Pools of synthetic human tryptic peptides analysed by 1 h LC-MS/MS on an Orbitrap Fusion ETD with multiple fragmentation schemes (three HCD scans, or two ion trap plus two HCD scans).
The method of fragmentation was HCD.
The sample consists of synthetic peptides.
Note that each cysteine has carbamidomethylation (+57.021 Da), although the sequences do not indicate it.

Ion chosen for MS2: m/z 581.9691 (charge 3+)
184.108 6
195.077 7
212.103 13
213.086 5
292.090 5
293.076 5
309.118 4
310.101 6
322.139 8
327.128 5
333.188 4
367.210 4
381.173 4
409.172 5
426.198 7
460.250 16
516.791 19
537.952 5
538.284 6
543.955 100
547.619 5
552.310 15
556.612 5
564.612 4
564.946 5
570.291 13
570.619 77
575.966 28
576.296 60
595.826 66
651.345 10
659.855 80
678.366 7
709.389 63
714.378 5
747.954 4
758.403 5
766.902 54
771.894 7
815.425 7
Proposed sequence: NPDVQSAIWRMLTGR
Certainty: 0.99
Formula: C75H122N24O22S
Monoisotopic mass: 1742.8886 Da
Precursor error: -1.8 ppm
Cleavages seen: 10 of 14
Marked peaks: 333.188 (y3), 367.210 (y6++), 460.250 (y7++), 516.791 (y8++), 552.310 (y9++), 595.826 (y10++), 659.855 (y11++), 709.389 (y12++), 766.902 (y13++), 815.425 (y14++), 543.955 (y14+++), 212.103 (b2), 327.128 (b3), 426.198 (b4), 651.345 (y11-NH3++), 195.077 (b2-NH3), 309.118 (b3-H2O), 310.101 (b3-NH3), 409.172 (b4-NH3), 184.108 (a2), 575.966 (precursor-H2O+++), 576.296 (precursor-NH3+++), 213.086 (internal PD)